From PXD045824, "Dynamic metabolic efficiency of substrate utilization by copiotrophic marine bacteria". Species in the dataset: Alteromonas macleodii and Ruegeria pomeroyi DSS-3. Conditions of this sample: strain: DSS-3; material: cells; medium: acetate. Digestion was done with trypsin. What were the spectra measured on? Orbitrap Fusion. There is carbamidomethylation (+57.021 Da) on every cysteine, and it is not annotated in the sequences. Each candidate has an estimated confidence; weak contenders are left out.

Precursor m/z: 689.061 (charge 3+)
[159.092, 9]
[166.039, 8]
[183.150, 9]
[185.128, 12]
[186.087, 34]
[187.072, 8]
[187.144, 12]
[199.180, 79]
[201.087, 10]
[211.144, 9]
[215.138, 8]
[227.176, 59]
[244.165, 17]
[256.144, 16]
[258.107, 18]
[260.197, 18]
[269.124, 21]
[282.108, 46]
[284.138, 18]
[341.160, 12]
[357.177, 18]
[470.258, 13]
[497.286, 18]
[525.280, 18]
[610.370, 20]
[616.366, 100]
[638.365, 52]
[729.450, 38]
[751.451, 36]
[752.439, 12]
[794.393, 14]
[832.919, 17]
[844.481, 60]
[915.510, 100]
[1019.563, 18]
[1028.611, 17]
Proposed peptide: ILAGPWIGQTLADLGAEVLK - 0.90
Theoretical neutral mass: 2064.1619 Da | Bonds covered: 9 of 19 | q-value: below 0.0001 | From protein: CAIB/BAIF family protein (SPO0820, Q5LV82) | Residues: 16-35 | Precursor neutral mass: 2064.161 Da
Peak assignments:
ion	m/z
y2	260.197
y6	616.366
y7	729.450
y8	844.481
y9	915.510
y10	1028.611
b2	227.176
b6	638.365
b7	751.451
b10-H2O	1019.563
a2	199.180
a6	610.370
internal LA	185.128
internal GQ	186.087
internal AD	187.072
internal TL-CO	187.144
internal AE	201.087
internal TL	215.138
internal PW-CO	256.144
internal GAE	258.107
internal PW	284.138
internal GPW	341.160
internal ADLG	357.177
imm. W	159.092